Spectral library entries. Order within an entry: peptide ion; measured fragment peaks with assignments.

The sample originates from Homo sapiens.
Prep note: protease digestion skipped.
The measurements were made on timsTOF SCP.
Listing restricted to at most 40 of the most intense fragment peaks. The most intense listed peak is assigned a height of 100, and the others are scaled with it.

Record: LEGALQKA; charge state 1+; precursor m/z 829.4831
1) 240.143: 5
2) 243.141: 8 b2+
3) 257.162: 9 internal-QK
4) 300.162: 8 b3+
5) 326.177: 5
6) 328.180: 9
7) 343.200: 13 a4+
8) 346.212: 22 y3+
9) 353.188: 8 b4-H2O+
10) 370.225: 9
11) 371.195: 29 b4+
12) 439.258: 7
13) 456.283: 19 a5+
14) 459.293: 30 y4+
15) 481.243: 10
16) 482.230: 15
17) 484.277: 27 b5+
18) 493.245: 5
19) 499.251: 26
20) 501.303: 20
21) 567.315: 19
22) 576.319: 9
23) 584.333: 15 a6+
24) 587.352: 61 y6+
25) 594.327: 6 b6-H2O+
26) 595.314: 9 b6-NH3+
27) 612.336: 100 b6+
28) 714.407: 7
29) 716.369: 9
30) 723.404: 11 b7-NH3+
31) 740.352: 7
32) 740.429: 84 b7+
33) 765.402: 8
34) 784.426: 8
35) 801.436: 16
36) 802.507: 9
37) 803.456: 7
38) 810.437: 11
39) 811.451: 52 precursor-H2O+
40) 833.099: 8
Probability: 0.98